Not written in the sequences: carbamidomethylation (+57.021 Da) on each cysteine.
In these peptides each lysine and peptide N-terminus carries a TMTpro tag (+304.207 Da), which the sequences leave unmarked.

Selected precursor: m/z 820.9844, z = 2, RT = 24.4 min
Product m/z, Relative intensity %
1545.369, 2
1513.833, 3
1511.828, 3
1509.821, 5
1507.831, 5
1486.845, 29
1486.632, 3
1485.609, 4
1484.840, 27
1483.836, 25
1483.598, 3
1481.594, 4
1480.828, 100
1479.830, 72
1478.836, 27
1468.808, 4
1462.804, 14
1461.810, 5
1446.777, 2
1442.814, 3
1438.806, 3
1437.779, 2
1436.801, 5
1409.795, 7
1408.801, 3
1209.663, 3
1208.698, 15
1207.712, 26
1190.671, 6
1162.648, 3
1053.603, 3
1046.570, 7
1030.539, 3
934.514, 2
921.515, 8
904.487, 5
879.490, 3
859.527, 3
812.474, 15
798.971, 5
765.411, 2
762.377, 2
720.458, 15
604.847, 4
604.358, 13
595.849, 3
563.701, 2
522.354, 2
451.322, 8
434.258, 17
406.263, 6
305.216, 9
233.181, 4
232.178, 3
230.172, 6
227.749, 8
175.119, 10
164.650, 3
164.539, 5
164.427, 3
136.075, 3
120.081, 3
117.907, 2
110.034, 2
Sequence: EPSFRPTAK (0.95)
Mods: only the fixed ones
Theoretical neutral mass: 1639.9543 Da
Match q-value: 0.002
Peak identities:
- 120.081: immonium F
- 305.216: intact tag
- 406.263: a1
- 434.258: b1
- 451.322: y1
- 522.354: y2
- 595.849: y8-NH3 2+
- 604.358: y8 2+
- 720.458: y4
- 765.411: b4
- 812.474: precursor-NH3 2+
- 859.527: y5-NH3
- 904.487: b5-NH3
- 921.515: b5
- 1162.648: a8
- 1190.671: b8
- 1207.712: y8

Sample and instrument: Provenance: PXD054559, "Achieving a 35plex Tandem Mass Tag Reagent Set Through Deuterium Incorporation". Biological source: Homo sapiens. Recorded for this sample: material: cells. Digest: trypsin. Fragmentation used: HCD.